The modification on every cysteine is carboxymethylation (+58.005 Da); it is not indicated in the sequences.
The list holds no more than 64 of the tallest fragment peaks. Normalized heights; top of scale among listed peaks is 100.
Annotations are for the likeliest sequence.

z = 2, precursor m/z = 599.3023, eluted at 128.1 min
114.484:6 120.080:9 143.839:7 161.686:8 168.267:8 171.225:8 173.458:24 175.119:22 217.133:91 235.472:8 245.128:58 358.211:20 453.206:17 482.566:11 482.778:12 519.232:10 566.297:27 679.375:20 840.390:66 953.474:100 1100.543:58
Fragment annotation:
* 175.119 = y1
* 453.206 = y3
* 566.297 = y4
* 679.375 = y5
* 840.390 = y6
* 953.474 = y7
* 1100.543 = y8
* 245.128 = b2
* 358.211 = b3
* 217.133 = a2
* 120.080 = F immonium
Best hit: PFLCILYDR, 99%
PTMs: only the fixed ones | Elemental formula: C56H84N12O15S | Theoretical neutral mass: 1196.5900 Da | Precursor mass error: +0.1 ppm | Intensity explained: 83% | Bonds covered: 7 of 8 | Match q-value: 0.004 | Precursor neutral mass: 1196.590 Da | Residues whose order the peaks leave open: Y7-D8

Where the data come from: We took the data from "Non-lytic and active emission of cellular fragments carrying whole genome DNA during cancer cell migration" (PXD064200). The material is from Mus musculus. The peptides come from proteins digested with trypsin. The mass spectrometer used for acquisition was Orbitrap Fusion.